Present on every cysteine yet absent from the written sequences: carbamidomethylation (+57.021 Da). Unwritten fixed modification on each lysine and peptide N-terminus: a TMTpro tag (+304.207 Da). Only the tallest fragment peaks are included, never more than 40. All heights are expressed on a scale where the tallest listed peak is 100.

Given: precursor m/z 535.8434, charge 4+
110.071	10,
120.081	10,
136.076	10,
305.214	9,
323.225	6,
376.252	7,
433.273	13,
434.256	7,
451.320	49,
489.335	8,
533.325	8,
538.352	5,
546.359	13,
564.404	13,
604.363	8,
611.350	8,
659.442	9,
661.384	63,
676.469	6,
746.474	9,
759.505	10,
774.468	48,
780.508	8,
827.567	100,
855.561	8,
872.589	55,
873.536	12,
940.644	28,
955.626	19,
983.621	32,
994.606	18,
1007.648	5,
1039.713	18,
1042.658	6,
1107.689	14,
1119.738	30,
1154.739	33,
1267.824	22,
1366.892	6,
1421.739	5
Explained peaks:
- y1+, 451.32
- y3+, 940.64
- y4+, 1039.71
- y5+, 1154.74
- y6+, 1267.82
- y7+, 1366.89
- b1+, 434.26
- b2+, 533.33
- b3+, 604.36
- b4+, 661.38
- b5+, 774.47
- b6+, 873.54
- a5+, 746.47
- intact tag, 305.21
Assignment: EVAGIVLDVGKK
How sure: 99%
Mods: only the fixed ones | Chemical formula: C79[13C]21H173N17[15N]6O26 | Calculated mass: 2139.3449 Da | Precursor error: -0.2 ppm | Explained intensity: 43% | Cleavages seen: 10 of 11 | Order taken from the database: G10-K11

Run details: Derived from Rattus norvegicus. The proteins had been digested by trypsin. Instrument: Q Exactive HF.